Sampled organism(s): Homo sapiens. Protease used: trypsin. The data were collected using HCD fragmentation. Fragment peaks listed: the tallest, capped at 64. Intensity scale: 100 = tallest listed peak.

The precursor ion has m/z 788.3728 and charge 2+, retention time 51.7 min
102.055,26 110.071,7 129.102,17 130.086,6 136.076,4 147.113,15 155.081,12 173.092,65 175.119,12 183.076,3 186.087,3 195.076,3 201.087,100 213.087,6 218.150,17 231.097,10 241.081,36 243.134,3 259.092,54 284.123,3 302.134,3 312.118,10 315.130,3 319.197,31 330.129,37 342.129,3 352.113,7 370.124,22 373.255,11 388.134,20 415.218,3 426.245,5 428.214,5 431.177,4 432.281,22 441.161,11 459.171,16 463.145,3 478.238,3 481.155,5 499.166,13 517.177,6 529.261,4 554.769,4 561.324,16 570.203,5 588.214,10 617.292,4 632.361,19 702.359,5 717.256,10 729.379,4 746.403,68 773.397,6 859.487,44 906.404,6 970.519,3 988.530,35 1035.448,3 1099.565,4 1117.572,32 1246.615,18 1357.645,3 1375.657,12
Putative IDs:
1) AEEEEEINAELTAK - near certain
Formula: C65H106N16O29
Monoisotopic mass: 1574.7312 Da
Precursor mass error: -0.1 ppm
Matched intensity: 87%
Backbone bonds with an ion: 12 of 13
Protein: Myosin-8 (MYH8, P13535)
Organism: Homo sapiens
Measured neutral mass: 1574.731 Da
Residues whose order the peaks leave open: A1-E2
Peak labels: b2+ 201.09, y7+ 746.40, a2+ 173.09, internal-EE 259.09, y8+ 859.49, b3+ 330.13, internal-EE-H2O 241.08, y9+ 988.53, y10+ 1117.57, y3+ 319.20, immonium E 102.06, internal-EEE-H2O 370.12, y4+ 432.28, internal-EEE 388.13, y6+ 632.36, y11+ 1246.62, y1-H2O+ 129.10, y2+ 218.15, b4+ 459.17, y5+ 561.32, y1+ 147.11, y12+ 1375.66, b4-H2O+ 441.16, b3-H2O+ 312.12, internal-EE-CO 231.10, b6+ 717.26, b5+ 588.21, y1-NH3+ 130.09, internal-EEEE 517.18, internal-EINA 428.21, b5-H2O+ 570.20, a4+ 431.18, y7-NH3+ 729.38, y10-H2O+ 1099.57, y9-H2O+ 970.52, internal-AELT 415.22, internal-NAE 315.13, a3+ 302.13, internal-NA 186.09, b2-H2O+ 183.08, internal-EI 243.13, y12-H2O+ 1357.65